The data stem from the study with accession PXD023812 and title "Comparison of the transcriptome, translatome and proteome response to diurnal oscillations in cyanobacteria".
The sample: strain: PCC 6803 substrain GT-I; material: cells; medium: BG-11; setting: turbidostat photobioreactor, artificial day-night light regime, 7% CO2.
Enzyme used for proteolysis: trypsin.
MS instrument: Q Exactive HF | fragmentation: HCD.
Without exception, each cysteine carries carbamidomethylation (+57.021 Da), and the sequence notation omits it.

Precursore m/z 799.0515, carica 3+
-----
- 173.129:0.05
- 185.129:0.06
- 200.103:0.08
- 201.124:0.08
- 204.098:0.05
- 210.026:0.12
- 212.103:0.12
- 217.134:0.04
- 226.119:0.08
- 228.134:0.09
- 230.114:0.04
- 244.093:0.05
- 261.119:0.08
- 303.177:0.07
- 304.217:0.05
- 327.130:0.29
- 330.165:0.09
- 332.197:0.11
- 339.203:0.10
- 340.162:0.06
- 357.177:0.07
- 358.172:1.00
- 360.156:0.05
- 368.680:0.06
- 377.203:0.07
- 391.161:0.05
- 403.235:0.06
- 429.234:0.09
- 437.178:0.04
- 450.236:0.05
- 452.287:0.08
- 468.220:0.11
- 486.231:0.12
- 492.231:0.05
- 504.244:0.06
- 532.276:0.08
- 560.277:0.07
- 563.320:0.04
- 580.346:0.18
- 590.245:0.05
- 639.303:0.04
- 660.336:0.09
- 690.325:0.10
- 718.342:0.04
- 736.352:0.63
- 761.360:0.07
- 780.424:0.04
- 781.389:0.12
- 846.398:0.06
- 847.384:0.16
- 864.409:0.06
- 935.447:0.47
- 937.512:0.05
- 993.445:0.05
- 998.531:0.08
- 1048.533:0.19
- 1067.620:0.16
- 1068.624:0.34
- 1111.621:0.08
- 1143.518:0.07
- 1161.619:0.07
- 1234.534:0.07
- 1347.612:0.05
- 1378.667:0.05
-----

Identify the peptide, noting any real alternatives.
LNEFWAQQGCLIAQPFDTEK
Assignment confidence: 0.99

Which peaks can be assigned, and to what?
736.352 -> y6; 935.447 -> y8; 1048.533 -> y9; 847.384 -> y7-NH3; 486.231 -> b4-H2O; 690.325 -> b5; 228.134 -> b2; 377.203 -> y3; 357.177 -> b3; 1234.534 -> b10; 761.360 -> b6; 1161.619 -> y10; 846.398 -> y7-H2O; 504.244 -> b4; 368.680 -> y6^2; 864.409 -> y7; 492.231 -> y4; 1347.612 -> b11; 391.161 -> int NEF; 1378.667 -> y12; 590.245 -> int PFDTE; 360.156 -> int PFD; 639.303 -> y5; 718.342 -> y6-H2O

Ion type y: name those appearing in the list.
y3, y4, y5, y6, y7, y8, y9, y10 and y12.

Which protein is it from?
Glycine--tRNA ligase alpha subunit (glyQ, Q55716), residues 12 to 31.

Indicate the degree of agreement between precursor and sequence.
Theory gives m/z 799.0511; the error is then +0.5 ppm.